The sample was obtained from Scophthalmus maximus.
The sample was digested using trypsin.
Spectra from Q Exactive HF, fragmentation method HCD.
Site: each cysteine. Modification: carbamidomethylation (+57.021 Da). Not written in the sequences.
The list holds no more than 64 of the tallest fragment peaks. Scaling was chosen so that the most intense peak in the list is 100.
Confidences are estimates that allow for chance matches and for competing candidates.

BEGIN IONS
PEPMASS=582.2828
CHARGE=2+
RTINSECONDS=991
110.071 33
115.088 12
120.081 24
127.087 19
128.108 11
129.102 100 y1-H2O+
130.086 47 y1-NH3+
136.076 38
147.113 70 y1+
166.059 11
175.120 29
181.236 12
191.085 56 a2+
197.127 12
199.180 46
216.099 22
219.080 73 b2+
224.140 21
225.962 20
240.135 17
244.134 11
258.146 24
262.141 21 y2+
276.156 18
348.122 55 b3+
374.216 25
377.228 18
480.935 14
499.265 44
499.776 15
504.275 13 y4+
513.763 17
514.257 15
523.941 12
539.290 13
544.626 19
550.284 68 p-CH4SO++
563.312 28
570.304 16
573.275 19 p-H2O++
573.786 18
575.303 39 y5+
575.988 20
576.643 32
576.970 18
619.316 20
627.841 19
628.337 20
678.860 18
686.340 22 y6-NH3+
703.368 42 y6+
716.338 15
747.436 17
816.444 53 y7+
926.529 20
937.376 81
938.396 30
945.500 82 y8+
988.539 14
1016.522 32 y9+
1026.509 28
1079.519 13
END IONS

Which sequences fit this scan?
{"M[Oxidation]AEIQAELDK": "very high"}

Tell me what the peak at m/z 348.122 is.
m/z 348.122 is b3+: the first 3 residues (MAE), charge 1+.

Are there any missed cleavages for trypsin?
None.